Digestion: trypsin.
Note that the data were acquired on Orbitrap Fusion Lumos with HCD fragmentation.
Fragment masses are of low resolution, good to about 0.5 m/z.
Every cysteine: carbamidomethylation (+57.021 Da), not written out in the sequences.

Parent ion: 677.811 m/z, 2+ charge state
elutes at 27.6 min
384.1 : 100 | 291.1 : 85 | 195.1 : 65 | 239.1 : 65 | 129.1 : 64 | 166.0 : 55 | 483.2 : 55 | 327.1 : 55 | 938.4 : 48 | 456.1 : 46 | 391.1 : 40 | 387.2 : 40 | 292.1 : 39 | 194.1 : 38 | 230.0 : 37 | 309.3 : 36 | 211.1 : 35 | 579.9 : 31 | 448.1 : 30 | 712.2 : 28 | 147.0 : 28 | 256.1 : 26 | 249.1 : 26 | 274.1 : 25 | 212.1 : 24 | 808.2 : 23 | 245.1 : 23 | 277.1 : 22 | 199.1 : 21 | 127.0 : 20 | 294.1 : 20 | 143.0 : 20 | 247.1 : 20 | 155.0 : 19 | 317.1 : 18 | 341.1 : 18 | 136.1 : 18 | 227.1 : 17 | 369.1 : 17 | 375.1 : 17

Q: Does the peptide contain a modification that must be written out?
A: Yes. On the peptide: oxidation on M12.

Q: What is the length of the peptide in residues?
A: Number of residues: 13.

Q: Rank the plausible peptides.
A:
* HTNPEGGDVGPM(+15.99)K [confident]

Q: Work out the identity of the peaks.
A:
129.1 y1-H2O
147.0 y1
211.1 a2
239.1 b2
277.1 y2-NH3
294.1 y2
391.1 y3
448.1 y4
808.2 b8

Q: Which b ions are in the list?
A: b2 and b8.

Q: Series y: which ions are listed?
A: y1, y2, y3 and y4.

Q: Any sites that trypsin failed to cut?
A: Missed sites: 0.